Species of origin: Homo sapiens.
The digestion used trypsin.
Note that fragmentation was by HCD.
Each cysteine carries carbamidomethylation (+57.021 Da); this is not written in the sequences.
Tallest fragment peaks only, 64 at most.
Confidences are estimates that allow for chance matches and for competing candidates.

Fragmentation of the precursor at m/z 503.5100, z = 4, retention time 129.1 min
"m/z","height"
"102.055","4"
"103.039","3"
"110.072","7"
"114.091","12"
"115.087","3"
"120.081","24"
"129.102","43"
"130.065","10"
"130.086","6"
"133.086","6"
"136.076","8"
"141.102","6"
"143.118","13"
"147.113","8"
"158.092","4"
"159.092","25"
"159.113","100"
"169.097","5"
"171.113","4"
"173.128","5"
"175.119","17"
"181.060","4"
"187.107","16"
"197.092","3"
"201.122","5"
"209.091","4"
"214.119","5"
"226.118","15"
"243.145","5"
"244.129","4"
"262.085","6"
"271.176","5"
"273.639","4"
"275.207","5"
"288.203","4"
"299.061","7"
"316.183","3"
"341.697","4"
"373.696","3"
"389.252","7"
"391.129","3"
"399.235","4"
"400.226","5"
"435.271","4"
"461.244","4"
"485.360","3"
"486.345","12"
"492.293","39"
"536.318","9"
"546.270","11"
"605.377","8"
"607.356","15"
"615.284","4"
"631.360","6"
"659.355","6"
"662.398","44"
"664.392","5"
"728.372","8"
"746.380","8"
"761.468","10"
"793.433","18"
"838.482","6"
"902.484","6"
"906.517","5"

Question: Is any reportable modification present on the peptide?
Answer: Yes, record oxidation on M5.

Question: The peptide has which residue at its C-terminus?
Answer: K, lysine.

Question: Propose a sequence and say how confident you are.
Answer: SVVNM[Oxidation]EWDKIWAFNKK
Match probability: 0.99

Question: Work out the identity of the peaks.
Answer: 102.06 (immonium E) | 120.08 (immonium F) | 129.10 (y1-H2O+) | 130.09 (y1-NH3+) | 147.11 (y1+) | 159.09 (immonium W) | 159.11 (a2+) | 169.10 (b2-H2O+) | 187.11 (b2+) | 275.21 (y2+) | 389.25 (y3+) | 391.13 (internal NM[Oxidation]E) | 536.32 (y4+) | 607.36 (y5+) | 659.36 (y10-H2O++) | 793.43 (y6+) | 906.52 (y7+)
Probably mixed in: LREM[Oxidation]LSVGLGFLR/3 at m/z 502.95, with 175.12 (y1+) | 288.20 (y2+) | 399.24 (b3+) | 435.27 (y3+) | 492.29 (y4+) | 546.27 (b4+) | 605.38 (y5+) | 662.40 (y6+) | 746.38 (b6+) | 761.47 (y7+)